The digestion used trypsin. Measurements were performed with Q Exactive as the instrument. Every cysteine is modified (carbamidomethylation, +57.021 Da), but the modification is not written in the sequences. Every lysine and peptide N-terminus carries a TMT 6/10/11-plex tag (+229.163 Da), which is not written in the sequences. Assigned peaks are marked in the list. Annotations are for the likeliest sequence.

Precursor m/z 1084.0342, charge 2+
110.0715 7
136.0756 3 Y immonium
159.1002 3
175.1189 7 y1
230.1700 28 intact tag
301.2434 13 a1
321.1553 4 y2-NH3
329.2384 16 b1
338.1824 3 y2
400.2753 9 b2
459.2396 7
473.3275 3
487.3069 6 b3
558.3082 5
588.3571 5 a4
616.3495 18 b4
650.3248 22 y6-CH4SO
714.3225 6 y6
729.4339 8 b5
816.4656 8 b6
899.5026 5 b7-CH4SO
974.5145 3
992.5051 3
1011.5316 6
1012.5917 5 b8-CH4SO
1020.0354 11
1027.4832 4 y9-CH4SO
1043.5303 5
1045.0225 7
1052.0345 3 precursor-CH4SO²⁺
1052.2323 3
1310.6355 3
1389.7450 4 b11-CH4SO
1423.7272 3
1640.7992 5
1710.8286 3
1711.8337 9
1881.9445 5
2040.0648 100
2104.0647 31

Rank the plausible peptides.
VASELSM[+15.9949]IYVDTGAM[+15.9949]YR - 0.99

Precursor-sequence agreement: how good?
With a calculated m/z of 1084.0343, the error comes to -0.1 ppm.